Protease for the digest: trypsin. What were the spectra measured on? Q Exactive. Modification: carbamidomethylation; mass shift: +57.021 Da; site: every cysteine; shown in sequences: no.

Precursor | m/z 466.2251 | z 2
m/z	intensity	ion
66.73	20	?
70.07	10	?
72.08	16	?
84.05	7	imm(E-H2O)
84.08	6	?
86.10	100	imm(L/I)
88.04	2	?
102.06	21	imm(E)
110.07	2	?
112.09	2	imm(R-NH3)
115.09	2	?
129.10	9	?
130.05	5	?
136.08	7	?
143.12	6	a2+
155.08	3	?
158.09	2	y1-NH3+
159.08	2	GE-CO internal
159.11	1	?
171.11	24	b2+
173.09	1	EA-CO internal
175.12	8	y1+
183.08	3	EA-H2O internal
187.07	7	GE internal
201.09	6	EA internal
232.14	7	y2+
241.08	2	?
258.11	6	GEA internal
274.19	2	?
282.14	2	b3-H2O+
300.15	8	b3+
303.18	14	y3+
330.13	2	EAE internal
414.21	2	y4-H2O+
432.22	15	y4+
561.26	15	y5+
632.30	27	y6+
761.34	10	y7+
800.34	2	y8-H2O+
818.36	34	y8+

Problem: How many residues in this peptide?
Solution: A total of 9 residues.

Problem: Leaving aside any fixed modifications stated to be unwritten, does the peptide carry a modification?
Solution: No modification to report.

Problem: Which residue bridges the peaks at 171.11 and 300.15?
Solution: The gap amounts to 129.04; the matching residue is glutamate (E) at residue mass 129.04.

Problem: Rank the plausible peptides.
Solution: LGEAEEAGR 90%